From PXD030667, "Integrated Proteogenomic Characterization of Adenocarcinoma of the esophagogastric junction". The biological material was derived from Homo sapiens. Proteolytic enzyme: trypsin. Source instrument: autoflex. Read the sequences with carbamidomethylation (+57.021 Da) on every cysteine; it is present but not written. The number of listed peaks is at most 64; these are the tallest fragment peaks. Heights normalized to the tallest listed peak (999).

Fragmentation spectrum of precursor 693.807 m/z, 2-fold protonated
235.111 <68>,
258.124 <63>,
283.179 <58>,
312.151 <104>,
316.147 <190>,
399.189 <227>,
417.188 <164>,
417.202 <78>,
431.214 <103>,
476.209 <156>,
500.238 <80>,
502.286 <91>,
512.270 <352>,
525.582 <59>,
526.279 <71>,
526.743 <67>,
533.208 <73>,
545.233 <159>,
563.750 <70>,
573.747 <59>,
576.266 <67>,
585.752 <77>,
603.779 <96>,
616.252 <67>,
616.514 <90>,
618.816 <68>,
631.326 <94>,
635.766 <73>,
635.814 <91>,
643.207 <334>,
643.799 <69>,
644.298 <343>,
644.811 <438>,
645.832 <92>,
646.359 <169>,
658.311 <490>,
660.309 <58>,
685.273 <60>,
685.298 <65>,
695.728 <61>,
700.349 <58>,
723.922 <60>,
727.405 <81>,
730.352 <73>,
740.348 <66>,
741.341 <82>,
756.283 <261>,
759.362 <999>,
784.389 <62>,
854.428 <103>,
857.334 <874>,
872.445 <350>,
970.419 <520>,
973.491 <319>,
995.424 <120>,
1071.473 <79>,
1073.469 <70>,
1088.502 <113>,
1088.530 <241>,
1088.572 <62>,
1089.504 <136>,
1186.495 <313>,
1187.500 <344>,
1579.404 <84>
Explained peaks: 316.147 -> b3, 399.189 -> b4-H2O, 417.202 -> b4, 431.214 -> internal-DTIT, 476.209 -> y4, 512.270 -> b5-H2O, 545.233 -> y5-H3PO4, 631.326 -> b6, 643.207 -> y5, 644.811 -> p-H3PO4^2+, 658.311 -> y6-H3PO4, 685.298 -> p-NH3^2+, 756.283 -> y6, 759.362 -> y7-H3PO4, 857.334 -> y7, 872.445 -> y8-H3PO4, 970.419 -> y8, 973.491 -> y9-H3PO4, 1071.473 -> y9, 1088.530 -> y10-H3PO4, 1186.495 -> y10, 1187.500 -> y10 isotope
Peptide call: SLDTITLS(+79.97)GDER (0.99)
PTMs: phosphorylation on S8; Intensity explained: 66%; Backbone bonds with an ion: 7 of 11; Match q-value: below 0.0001; Protein: Tandem C2 domains nuclear protein (TC2N, Q8N9U0); Location: 211-222; Measured neutral mass: 1385.599 Da; Order not shown by the fragments: S1-L2, G9-R12